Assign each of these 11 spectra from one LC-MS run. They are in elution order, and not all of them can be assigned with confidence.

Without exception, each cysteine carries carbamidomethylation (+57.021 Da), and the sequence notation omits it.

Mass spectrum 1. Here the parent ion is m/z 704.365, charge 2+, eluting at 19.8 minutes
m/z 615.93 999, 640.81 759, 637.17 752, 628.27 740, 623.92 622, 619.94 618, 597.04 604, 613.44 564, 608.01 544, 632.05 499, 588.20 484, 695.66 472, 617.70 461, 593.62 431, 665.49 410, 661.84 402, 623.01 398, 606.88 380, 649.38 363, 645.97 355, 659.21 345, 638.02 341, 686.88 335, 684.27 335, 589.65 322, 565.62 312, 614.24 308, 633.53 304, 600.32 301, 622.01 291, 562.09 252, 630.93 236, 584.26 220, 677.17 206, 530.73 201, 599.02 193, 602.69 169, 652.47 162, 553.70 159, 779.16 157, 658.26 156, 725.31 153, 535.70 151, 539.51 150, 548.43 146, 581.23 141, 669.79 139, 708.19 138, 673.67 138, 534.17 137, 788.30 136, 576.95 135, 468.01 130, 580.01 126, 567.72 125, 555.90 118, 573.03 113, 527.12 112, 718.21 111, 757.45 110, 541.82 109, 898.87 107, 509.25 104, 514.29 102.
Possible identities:
1. ALRLVSCMSGWK (prob. 0.35)
Measured neutral mass: 1406.715 Da
Explained peaks: {"precursor-H2O^2": 695.66}

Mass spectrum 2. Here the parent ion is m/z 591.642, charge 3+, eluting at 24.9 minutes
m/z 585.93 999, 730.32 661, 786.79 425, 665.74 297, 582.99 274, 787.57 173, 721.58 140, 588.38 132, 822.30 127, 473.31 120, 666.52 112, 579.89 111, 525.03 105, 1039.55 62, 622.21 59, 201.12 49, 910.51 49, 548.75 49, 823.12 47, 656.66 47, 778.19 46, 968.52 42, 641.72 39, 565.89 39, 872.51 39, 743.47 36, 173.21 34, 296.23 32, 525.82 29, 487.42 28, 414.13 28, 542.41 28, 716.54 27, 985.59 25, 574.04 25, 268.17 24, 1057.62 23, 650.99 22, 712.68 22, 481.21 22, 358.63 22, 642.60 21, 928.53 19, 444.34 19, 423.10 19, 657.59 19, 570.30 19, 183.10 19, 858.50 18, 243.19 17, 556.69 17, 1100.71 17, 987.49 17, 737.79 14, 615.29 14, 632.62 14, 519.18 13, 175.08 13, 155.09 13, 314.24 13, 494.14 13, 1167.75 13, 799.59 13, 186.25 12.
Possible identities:
1. QADTAKEKDAAIDQLR (prob. 0.75)
Measured neutral mass: 1771.904 Da
Explained peaks: {"precursor-H2O^3": 585.93, "y13^2": 730.32, "y10^2": 579.89, "b8": 872.51, "b14^2": 743.47, "b9": 987.49}

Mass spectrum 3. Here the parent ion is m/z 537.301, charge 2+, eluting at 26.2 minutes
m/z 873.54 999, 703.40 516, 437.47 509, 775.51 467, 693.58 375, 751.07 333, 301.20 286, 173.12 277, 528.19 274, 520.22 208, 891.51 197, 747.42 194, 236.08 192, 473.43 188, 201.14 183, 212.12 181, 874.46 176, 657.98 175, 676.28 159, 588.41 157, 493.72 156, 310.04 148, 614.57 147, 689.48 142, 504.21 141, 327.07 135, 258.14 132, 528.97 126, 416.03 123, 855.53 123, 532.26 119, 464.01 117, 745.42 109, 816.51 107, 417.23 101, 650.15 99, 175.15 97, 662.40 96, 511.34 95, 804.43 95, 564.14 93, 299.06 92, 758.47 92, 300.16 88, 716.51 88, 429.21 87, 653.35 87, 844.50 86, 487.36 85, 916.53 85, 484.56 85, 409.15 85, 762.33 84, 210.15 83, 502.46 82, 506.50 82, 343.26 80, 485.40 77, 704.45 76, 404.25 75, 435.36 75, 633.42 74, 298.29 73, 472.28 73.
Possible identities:
1. SLGIDDGLRK (prob. 0.98)
Formula: C45H80N14O16 | Calculated mass: 1072.5877 Da | Bonds covered: 5 of 9 | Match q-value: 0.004 | Measured neutral mass: 1072.587 Da
Explained peaks: {"y8": 873.54, "y6": 703.40, "y8^2": 437.47, "a2": 173.12, "y4": 473.43, "b2": 201.14, "y8+i": 874.46, "y5": 588.41, "b3": 258.14, "y8-H2O": 855.53, "y7": 816.51, "a4": 343.26, "y6+i": 704.45}

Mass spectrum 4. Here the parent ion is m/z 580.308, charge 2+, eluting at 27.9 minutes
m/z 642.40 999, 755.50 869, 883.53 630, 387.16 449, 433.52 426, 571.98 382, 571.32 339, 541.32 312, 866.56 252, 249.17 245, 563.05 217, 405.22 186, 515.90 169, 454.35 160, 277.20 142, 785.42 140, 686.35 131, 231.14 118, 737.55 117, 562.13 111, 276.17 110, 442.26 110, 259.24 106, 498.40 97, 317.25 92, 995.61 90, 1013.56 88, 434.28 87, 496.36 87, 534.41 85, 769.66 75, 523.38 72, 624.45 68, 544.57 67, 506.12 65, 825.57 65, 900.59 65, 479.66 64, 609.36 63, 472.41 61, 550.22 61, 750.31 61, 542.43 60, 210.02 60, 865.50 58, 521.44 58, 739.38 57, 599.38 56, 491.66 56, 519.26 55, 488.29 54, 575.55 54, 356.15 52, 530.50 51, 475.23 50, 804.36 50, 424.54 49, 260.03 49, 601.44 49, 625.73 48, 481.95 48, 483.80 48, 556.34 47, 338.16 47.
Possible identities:
1. EFQITSHGLK (prob. 0.99)
Formula: C52H82N14O16 | Calculated mass: 1158.6033 Da | Bonds covered: 9 of 9 | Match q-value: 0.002 | Measured neutral mass: 1158.601 Da
Explained peaks: {"y6": 642.40, "y7": 755.50, "y8": 883.53, "b3-H2O": 387.16, "y8-H2O^2": 433.52, "precursor-H2O^2": 571.32, "y5": 541.32, "y8-NH3": 866.56, "a2": 249.17, "b3": 405.22, "y9^2": 515.90, "y4": 454.35, "b2": 277.20, "y7-H2O": 737.55, "b2-H2O": 259.24, "y3": 317.25, "b9-H2O": 995.61, "b9": 1013.56, "y5-H2O": 523.38, "y6-H2O": 624.45, "b7-H2O": 825.57, "b8": 900.59, "y5+i": 542.43, "y8-H2O": 865.50, "b5-H2O": 601.44}

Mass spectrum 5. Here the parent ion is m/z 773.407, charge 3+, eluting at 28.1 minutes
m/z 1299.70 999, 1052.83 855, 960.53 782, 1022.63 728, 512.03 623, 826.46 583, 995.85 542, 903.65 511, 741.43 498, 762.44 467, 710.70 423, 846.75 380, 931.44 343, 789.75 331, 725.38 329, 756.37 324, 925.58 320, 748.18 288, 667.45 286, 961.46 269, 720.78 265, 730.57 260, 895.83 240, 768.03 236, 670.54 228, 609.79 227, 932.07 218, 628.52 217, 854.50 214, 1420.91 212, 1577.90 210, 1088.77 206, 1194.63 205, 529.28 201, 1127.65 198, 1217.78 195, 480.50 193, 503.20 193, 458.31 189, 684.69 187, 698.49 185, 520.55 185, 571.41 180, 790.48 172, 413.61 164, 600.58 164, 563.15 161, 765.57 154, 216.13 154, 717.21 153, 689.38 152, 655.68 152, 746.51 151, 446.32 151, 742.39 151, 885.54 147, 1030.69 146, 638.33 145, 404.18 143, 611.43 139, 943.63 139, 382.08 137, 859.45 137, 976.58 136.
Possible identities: unknown
Measured neutral mass: 2317.199 Da

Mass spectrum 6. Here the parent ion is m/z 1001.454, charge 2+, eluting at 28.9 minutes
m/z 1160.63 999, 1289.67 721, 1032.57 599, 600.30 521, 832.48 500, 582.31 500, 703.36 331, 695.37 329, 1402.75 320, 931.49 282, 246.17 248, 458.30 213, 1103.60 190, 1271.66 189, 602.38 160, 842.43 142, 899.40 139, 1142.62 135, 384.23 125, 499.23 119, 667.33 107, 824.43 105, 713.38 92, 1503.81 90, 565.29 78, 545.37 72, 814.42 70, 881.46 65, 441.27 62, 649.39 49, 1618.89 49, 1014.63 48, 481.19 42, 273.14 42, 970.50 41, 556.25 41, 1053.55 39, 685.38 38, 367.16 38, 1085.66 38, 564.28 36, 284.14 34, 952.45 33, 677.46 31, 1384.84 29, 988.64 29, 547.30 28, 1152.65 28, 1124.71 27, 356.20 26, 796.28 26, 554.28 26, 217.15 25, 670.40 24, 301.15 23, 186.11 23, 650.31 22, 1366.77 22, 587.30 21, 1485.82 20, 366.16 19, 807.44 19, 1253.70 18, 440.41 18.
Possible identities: unknown
Measured neutral mass: 2000.893 Da

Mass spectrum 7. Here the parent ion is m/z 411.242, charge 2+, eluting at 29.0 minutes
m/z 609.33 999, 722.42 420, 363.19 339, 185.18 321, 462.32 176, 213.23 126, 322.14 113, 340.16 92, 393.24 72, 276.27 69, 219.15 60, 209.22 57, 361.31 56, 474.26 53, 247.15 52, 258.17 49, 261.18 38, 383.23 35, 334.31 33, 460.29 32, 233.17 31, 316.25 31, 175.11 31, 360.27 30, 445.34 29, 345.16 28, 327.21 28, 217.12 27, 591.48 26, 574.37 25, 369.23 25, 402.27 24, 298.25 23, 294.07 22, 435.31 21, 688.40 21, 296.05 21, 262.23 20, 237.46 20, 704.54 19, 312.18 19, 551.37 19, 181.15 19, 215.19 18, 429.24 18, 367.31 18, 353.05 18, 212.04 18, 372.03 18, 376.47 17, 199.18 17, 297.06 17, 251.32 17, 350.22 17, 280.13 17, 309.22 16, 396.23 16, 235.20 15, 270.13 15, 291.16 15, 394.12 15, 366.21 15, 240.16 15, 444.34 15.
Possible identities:
1. VLFVSEK (prob. 0.90)
Formula: C39H64N8O11 | Calculated mass: 820.4695 Da | Bonds covered: 5 of 6 | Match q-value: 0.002 | Measured neutral mass: 820.469 Da
Explained peaks: {"y5": 609.33, "y6": 722.42, "y3": 363.19, "a2": 185.18, "y4": 462.32, "b2": 213.23, "y2": 276.27, "y2-H2O": 258.17, "b3": 360.27, "y4-NH3": 445.34, "y3-H2O": 345.16, "precursor-H2O^2": 402.27}

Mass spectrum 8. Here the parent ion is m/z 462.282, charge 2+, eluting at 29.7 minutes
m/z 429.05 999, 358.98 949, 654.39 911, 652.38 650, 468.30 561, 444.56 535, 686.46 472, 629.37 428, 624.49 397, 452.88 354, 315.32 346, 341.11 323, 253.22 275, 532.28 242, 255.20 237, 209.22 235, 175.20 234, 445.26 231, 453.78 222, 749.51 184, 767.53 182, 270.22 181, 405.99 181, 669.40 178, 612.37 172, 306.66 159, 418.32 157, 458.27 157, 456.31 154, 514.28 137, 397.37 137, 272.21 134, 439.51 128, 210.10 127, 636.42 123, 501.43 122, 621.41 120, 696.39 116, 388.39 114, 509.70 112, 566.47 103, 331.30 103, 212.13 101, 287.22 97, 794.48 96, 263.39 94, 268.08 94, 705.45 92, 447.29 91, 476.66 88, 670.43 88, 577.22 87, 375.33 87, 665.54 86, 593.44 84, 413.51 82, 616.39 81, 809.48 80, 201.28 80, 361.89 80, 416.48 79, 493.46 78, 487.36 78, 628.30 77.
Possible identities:
1. LRWPVPR (prob. 0.75)
Measured neutral mass: 922.549 Da
Explained peaks: {"y5": 654.39, "b5": 652.38, "y4": 468.30, "b2-NH3": 253.22, "y2-NH3": 255.20, "y1": 175.20, "b6": 749.51, "b2": 270.22, "y6^2": 405.99, "b3": 456.31, "y2": 272.21}

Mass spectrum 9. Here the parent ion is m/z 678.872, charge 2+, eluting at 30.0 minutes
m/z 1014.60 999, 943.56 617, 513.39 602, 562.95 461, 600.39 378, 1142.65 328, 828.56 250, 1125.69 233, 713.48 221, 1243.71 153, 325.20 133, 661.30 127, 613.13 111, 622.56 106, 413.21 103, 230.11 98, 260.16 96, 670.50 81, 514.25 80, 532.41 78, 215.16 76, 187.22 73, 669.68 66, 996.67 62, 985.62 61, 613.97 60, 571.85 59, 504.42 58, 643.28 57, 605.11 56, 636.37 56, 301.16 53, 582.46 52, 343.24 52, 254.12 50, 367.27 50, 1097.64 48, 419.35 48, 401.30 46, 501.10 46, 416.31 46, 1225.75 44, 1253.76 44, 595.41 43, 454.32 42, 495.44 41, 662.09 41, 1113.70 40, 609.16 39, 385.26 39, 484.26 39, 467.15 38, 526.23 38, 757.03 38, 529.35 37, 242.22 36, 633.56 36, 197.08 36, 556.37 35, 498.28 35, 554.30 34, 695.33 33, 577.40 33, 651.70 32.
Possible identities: unidentified
Measured neutral mass: 1355.729 Da

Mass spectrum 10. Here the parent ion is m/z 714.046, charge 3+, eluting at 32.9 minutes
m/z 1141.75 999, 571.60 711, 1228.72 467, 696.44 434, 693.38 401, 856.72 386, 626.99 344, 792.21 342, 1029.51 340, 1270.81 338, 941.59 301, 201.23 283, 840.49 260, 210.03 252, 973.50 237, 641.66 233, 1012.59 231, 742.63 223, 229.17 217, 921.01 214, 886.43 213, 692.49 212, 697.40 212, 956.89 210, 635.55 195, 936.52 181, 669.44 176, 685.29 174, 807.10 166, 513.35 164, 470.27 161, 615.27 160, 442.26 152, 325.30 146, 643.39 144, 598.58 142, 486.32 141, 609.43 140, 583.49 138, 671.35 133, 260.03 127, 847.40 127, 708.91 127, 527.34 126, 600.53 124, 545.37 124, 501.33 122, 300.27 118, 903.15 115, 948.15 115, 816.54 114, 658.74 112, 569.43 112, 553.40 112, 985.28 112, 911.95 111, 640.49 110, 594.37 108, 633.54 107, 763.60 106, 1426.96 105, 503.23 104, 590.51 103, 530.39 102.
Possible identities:
1. DLAEEGVGVEPASAASLAGLRK (prob. 0.99)
Formula: C91H154N26O33 | Calculated mass: 2139.1172 Da | Bonds covered: 12 of 21 | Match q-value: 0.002 | Measured neutral mass: 2139.116 Da
Explained peaks: {"y12": 1141.75, "y12^2 or y18^3": 571.60, "b7-H2O": 696.44, "y18^2": 856.72, "y13-H2O^2": 626.99, "y17^2": 792.21, "y13": 1270.81, "a2": 201.23, "y10": 973.50, "b16^2": 742.63, "b2": 229.17, "y19^2": 921.01, "y9": 886.43, "b7-H2O+i": 697.40, "y20^2": 956.89, "y14^2": 685.29, "b6": 615.27, "y5-NH3": 527.34, "b3": 300.27, "y6-NH3": 640.49, "y16^2": 763.60, "y15": 1426.96}

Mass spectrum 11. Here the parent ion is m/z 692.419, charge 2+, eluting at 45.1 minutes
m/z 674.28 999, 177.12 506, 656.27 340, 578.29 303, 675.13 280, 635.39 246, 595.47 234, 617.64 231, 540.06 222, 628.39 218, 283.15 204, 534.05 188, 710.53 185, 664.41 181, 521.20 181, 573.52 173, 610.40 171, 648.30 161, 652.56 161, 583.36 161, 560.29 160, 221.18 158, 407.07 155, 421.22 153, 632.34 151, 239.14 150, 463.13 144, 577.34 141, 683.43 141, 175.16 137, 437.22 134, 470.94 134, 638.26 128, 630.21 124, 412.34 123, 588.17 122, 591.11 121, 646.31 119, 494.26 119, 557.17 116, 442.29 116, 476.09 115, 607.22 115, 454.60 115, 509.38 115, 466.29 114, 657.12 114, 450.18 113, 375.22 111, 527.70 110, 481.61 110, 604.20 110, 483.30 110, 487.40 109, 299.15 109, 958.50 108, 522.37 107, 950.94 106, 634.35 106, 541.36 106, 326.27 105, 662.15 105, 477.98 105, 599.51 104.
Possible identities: unidentified
Measured neutral mass: 1382.823 Da

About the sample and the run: Recorded for this sample: run type: fraction series; organism: Candidatus Nanohaloarchaeum antarcticus with Halorubrum lacusprofundi (enrichment co-culture); material: cells (whole cell protein extract); extract: SDS-PAGE gel slice, in-gel trypsin digest; fraction: gel slice 175-315 kDa. The enzyme used for digestion was trypsin. The measurements were made on Orbitrap Fusion Lumos. Fragment m/z values are accurate only to about 0.5.